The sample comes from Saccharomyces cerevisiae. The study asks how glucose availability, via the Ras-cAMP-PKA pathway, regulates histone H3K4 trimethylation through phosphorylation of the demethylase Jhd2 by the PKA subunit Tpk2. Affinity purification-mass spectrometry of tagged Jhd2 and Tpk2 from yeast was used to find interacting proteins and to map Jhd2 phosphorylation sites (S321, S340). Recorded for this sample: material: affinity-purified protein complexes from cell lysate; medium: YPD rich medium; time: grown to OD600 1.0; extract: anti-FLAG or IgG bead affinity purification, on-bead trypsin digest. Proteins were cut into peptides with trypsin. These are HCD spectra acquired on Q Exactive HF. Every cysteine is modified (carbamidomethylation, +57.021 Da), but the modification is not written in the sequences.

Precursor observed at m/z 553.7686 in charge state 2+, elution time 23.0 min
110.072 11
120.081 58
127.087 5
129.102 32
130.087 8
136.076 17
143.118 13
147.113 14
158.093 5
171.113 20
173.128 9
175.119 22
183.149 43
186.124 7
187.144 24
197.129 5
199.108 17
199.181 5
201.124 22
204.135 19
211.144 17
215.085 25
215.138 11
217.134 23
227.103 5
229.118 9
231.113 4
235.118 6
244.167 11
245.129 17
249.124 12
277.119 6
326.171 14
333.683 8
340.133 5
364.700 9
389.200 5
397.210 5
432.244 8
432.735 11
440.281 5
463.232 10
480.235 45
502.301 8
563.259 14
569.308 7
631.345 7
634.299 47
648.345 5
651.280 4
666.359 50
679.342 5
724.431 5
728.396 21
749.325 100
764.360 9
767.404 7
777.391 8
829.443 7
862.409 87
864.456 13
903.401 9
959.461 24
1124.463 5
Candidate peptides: {"FPLDAMQER": 0.99}
Modifications: none
Molecular formula: C48H75N13O15S
Intensity explained: 52%
Bond coverage: 6 of 8
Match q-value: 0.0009
Organism: Saccharomyces cerevisiae
Precursor neutral mass: 1105.523 Da
Peak labels:
110.072 11 none
120.081 58 imm. F
127.087 5 none
129.102 32 none
130.087 8 none
136.076 17 none
143.118 13 none
147.113 14 none
158.093 5 y1-NH3+
171.113 20 none
173.128 9 none
175.119 22 y1+
183.149 43 PL-CO internal
186.124 7 none
187.144 24 none
197.129 5 none
199.108 17 none
199.181 5 none
201.124 22 LD-CO internal
204.135 19 none
211.144 17 PL internal
215.085 25 none
215.138 11 none
217.134 23 a2+
227.103 5 none
229.118 9 LD internal
231.113 4 none
235.118 6 none
244.167 11 none
245.129 17 b2+
249.124 12 none
277.119 6 none
326.171 14 PLD internal
333.683 8 none
340.133 5 none
364.700 9 none
389.200 5 none
397.210 5 PLDA internal
432.244 8 none
432.735 11 none
440.281 5 none
463.232 10 none
480.235 45 y8++
502.301 8 none
563.259 14 y4+
569.308 7 none
631.345 7 none
634.299 47 y5+
648.345 5 none
651.280 4 none
666.359 50 none
679.342 5 none
724.431 5 none
728.396 21 none
749.325 100 y6+
764.360 9 none
767.404 7 none
777.391 8 none
829.443 7 none
862.409 87 y7+
864.456 13 none
903.401 9 none
959.461 24 y8+
1124.463 5 none